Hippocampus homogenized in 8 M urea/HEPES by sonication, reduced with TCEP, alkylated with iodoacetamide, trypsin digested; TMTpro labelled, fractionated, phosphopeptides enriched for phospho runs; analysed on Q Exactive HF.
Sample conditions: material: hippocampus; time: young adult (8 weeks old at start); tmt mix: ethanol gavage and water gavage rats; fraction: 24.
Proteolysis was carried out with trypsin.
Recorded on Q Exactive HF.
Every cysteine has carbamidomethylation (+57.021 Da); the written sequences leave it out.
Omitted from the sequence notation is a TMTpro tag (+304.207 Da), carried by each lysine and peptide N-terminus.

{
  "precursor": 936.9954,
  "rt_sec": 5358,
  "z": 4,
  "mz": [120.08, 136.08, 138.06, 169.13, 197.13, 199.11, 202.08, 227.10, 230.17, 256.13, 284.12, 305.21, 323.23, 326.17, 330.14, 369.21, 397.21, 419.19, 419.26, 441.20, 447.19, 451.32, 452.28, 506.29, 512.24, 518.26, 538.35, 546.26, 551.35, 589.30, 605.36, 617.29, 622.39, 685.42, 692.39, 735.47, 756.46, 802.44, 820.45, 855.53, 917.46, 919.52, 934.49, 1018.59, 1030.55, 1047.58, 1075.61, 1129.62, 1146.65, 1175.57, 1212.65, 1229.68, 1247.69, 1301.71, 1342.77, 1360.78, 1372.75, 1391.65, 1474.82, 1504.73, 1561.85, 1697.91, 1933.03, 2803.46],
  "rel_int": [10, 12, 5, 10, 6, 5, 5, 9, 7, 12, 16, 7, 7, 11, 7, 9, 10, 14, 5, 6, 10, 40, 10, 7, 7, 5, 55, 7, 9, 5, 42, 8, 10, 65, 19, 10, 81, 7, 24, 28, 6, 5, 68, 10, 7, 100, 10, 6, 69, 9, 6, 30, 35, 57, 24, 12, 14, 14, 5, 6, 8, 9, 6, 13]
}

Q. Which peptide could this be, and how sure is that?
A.
#1 NSVSQNLVTINSGSNIDPVEAPEGYVAFSK (99%)

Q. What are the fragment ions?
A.
ion	m/z
imm(F)	120.08
imm(Y)	136.08
PV-CO internal	169.13
PV internal	197.13
PE-CO internal	199.11
NS internal	202.08
PE internal	227.10
PEG internal	284.12
cleaved tag	305.21
IDP internal	326.17
SQN internal	330.14
PVEA internal	397.21
b1	419.26
DPVE internal	441.20
PEGY internal	447.19
y1	451.32
b2	506.29
y2	538.35
PEGYV internal	546.26
b3	605.36
PEGYVA internal	617.29
y3	685.42
b4	692.39
y4	756.46
b5-H2O	802.44
b5	820.45
y5	855.53
b6-NH3	917.46
b6	934.49
y6	1018.59
b7-NH3	1030.55
b7	1047.58
y7	1075.61
b8-NH3	1129.62
b8	1146.65
b9-H2O	1229.68
b9	1247.69
y9	1301.71
b10-H2O	1342.77
b10	1360.78
y10	1372.75
b11	1474.82
b12	1561.85
y13	1697.91
b16	1933.03

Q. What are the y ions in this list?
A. y1, y2, y3, y4, y5, y6, y7, y9, y10 and y13.

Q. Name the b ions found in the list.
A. b1, b2, b3, b4, b5, b6, b7, b8, b9, b10, b11, b12 and b16.

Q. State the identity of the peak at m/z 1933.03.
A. Peak m/z 1933.03 -> b16: the first 16 residues (NSVSQNLVTINSGSNI), charge 1+.

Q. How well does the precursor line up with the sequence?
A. m/z calculated: 936.9949. Resulting error: +0.6 ppm.